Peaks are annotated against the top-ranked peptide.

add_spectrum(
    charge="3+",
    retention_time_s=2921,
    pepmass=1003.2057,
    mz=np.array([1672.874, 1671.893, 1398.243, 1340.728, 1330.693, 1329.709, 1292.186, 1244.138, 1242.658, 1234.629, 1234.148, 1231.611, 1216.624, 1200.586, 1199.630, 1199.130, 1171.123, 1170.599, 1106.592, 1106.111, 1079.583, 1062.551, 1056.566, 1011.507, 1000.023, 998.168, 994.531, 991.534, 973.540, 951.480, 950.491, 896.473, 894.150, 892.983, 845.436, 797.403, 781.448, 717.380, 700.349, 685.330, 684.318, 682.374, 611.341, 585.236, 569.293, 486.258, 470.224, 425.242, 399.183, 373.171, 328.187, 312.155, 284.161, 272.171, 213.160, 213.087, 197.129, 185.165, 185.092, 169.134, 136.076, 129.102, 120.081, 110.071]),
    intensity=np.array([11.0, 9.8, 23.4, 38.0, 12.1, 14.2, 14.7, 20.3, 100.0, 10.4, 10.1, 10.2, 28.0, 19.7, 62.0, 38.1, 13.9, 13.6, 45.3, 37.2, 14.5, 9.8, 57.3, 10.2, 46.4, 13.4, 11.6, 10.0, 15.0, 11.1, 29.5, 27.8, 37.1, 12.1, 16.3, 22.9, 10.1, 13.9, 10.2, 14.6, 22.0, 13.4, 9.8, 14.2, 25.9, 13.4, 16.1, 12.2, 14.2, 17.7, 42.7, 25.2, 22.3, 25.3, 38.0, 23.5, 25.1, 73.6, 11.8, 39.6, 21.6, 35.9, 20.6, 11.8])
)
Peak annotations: 717.380 y6 | 845.436 y7 +Q | 973.540 y8 +K | 1216.624 y10 +NE | 1329.709 y11 +I | 892.983 y15²⁺ | 950.491 y16²⁺ +D | 1000.023 y17²⁺ +V | 1056.566 y18²⁺ +I | 1106.111 y19²⁺ +V | 1170.599 y20²⁺ +E | 1199.130 y21²⁺ +G | 1242.658 y22²⁺ +S | 1292.186 y23²⁺ +V | 1340.728 y24²⁺ +P | 894.150 y24³⁺ | 1398.243 y25²⁺ +D | 213.160 b2 +IV | 328.187 b3 +D | 425.242 b4 +P | 611.341 b6 +VS | 797.403 b8 +GE | 896.473 b9 +V | 129.102 y1-H2O | 700.349 y6-NH3 | 1234.148 y22-NH3²⁺ | 991.534 b10-H2O | 185.165 a2 | 169.134 internal PV-CO | 185.092 internal DP-CO | 197.129 internal PV | 213.087 internal DP | 284.161 internal PVS | 312.155 internal VDP | 373.171 internal VSGE | 470.224 internal PVSGE | 569.293 internal PVSGEV | 1199.630 y21²⁺ isotope
Potential peptides:
- IVDPVSGEVIVDINDLINEKQAEQLEK (confidence 99%)
Precursor mass error: +6.4 ppm
Bonds covered: 16 of 26
Species: Akkermansia muciniphila
Stretches of unproven order: I1-V2, I13-L16, N18-E19, A22-K27

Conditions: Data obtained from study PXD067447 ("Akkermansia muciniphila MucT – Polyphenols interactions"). Sample species: Akkermansia muciniphila ATCC BAA-835. Sample details: strain: MucT (ATCC BAA-835); material: cells; medium: basal medium; treatment: vehicle control; time: 12 h. Digestion was done with trypsin. Fragment spectra were generated by HCD and measured on Orbitrap Exploris 480.